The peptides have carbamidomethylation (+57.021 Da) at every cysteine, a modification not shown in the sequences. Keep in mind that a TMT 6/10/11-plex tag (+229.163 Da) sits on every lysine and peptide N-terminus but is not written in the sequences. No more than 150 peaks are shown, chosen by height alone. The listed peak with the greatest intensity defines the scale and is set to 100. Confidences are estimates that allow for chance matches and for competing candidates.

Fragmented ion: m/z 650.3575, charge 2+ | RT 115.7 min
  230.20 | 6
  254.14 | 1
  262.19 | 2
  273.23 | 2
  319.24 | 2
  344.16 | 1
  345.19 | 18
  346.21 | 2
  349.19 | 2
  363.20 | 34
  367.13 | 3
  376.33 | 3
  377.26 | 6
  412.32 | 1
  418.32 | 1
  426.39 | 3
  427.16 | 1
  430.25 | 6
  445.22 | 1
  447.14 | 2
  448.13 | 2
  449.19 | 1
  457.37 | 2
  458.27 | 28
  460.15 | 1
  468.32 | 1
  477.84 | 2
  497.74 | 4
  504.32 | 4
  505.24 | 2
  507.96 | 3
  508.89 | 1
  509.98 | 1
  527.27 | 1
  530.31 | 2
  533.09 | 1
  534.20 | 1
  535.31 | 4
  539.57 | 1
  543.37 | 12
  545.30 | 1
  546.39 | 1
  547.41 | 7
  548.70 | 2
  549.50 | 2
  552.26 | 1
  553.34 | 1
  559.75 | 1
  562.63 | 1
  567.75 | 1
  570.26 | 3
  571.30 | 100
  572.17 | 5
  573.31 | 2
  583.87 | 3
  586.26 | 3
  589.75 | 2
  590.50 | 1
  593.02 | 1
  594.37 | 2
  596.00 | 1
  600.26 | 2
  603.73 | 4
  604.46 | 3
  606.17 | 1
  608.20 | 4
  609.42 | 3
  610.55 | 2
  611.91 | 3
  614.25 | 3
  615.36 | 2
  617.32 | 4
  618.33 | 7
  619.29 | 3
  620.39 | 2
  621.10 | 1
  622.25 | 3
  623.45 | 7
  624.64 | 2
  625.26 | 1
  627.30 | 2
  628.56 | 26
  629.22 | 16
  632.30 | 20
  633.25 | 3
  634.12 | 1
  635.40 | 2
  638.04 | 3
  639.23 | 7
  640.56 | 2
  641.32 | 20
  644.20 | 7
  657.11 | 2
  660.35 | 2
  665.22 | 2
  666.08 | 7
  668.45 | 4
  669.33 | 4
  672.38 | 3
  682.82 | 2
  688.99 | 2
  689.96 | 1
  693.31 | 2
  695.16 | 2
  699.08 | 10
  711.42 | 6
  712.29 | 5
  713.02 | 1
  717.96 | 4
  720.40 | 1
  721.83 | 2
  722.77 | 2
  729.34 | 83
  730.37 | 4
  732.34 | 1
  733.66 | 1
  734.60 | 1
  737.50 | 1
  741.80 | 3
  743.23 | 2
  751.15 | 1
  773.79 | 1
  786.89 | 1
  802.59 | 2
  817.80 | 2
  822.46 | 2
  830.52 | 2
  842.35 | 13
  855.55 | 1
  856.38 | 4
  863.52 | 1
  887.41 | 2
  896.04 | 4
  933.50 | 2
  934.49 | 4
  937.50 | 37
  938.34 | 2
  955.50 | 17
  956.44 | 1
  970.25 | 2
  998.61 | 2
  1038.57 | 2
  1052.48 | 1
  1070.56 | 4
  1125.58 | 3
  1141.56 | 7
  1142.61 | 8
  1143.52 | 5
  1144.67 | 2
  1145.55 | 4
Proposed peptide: DLLPPGDTSR 0.99
PTMs: only the fixed ones
Precursor error: -2.2 ppm
Bonds covered: 8 of 9
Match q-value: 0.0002
Organism: Rattus norvegicus
Precursor neutral mass: 1298.700 Da
Assigned peaks:
  262.19 y2
  345.19 b1
  363.20 y3
  430.25 a2
  458.27 b2
  535.31 y5
  543.37 a3
  571.30 b3
  572.17 b3 13C
  614.25 y6-H2O
  632.30 y6
  633.25 y6 13C
  641.32 parent-H2O++
  668.45 b4
  711.42 y7-H2O
  729.34 y7
  730.37 y7 13C
  842.35 y8
  937.50 b7
  938.34 b7 13C
  955.50 y9
  956.44 y9 13C
  1038.57 b8
  1125.58 b9

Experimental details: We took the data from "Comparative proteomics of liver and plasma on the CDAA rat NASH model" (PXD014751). The sample was sourced from Rattus norvegicus. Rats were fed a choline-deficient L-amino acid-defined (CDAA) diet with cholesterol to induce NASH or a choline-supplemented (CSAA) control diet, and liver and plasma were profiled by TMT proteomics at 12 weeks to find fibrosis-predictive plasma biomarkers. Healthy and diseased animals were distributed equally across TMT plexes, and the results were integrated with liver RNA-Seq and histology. The protease here was trypsin. Which instrument and fragmentation? Orbitrap Fusion Lumos and CID. The fragment scans are low resolution (about ±0.5 m/z).